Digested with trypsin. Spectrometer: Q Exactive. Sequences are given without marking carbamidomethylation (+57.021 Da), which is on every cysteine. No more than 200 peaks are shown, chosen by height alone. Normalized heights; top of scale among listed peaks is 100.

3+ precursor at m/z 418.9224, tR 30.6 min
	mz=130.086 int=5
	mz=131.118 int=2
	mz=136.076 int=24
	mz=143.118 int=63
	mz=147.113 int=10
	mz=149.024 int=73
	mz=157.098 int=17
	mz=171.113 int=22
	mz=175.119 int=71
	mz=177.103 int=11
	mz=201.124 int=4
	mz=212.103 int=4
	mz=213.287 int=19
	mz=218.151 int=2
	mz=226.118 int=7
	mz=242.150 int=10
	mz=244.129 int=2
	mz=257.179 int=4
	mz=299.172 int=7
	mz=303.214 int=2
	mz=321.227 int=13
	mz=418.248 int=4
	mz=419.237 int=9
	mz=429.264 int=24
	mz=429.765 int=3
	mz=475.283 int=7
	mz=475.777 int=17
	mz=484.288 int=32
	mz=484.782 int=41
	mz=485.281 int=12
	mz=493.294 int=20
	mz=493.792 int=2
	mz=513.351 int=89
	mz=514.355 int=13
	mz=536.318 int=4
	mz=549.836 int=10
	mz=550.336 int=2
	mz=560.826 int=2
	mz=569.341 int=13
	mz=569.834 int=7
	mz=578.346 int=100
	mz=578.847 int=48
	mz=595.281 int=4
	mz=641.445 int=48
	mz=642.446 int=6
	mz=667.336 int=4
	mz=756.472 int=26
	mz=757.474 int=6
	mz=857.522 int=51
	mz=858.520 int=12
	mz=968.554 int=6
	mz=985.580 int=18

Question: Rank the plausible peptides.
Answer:
#1 VGLQTDKPLKR (99%)

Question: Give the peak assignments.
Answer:
ion	m/z
y1 +R	175.12
y2 +K	303.21
y4 +PL	513.35
y4^2	257.18
y5 +K	641.45
y5^2	321.23
y6 +D	756.47
y7 +T	857.52
y7^2	429.26
y8 +Q	985.58
y8^2	493.29
y9^2 +L	549.84
y10^2 +G	578.35
b2 +VG	157.10
y8-NH3	968.55
y8-H2O^2	484.29
y8-NH3^2	484.78
y10-H2O^2	569.34
y10-NH3^2	569.83
int GL-CO	143.12
int GL	171.11
int LQ	242.15
int DK	244.13
int GLQ	299.17
y7^2 13C	429.77
y8-NH3^2 13C	485.28
y8^2 13C	493.79
y4 13C	514.36
y9^2 13C	550.34
y10^2 13C	578.85
y5 13C	642.45
y6 13C	757.47
y7 13C	858.52

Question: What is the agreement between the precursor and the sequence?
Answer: The error is -0.2 ppm relative to the theoretical m/z of 418.9225.

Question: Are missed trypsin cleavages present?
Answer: The count is 1, after K10.

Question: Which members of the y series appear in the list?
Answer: y1, y2, y4, y5, y6, y7, y8, y9 and y10.